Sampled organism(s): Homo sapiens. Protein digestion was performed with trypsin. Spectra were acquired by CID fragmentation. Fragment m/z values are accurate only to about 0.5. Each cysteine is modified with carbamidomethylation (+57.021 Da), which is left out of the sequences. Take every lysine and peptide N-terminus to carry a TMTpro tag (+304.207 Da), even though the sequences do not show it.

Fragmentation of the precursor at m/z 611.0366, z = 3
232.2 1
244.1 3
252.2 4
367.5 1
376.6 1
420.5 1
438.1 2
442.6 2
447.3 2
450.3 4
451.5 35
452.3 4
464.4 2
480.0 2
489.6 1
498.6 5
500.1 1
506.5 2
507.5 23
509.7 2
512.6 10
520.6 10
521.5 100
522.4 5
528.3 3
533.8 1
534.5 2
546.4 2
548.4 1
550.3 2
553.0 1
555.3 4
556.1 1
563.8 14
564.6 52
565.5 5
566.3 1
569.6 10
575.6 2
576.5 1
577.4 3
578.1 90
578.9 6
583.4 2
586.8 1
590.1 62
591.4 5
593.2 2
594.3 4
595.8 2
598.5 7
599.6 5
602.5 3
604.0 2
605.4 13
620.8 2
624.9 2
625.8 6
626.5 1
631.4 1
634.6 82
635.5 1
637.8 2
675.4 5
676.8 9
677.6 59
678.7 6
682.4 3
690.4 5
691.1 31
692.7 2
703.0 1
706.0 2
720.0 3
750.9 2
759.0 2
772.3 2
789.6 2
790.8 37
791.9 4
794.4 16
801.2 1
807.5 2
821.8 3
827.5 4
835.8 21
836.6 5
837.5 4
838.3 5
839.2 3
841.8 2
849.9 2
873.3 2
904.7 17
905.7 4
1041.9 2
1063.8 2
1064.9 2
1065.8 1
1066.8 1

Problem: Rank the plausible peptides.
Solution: {"AAVEDNHLLIK": "99%"}

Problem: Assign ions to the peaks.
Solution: 451.5 [y1+], 564.6 [y2+], 677.6 [y3+], 790.8 [y4+], 464.4 [y5++], 1041.9 [y6+], 904.7 [b6+], 578.1 [b8++], 634.6 [b9++], 691.1 [b10++], 512.6 [b7-H2O++ or y6-H2O++], 521.5 [y6++ or b7++], 605.4 [parent-H2O+++], 452.3 [y1+ 13C], 565.5 [y2+ 13C], 678.7 [y3+ 13C], 791.9 [y4+ 13C], 905.7 [b6+ 13C]

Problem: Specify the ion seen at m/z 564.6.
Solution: The ion observed at m/z 564.6 is y2+. It represents the last 2 residues (IK), charge 1+.

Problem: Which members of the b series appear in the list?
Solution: b6, b8, b9 and b10.

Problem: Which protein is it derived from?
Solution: 2-5A-dependent ribonuclease (RNASEL, Q05823), residues 21 to 31.

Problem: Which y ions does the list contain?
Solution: y1, y2, y3, y4, y5 and y6.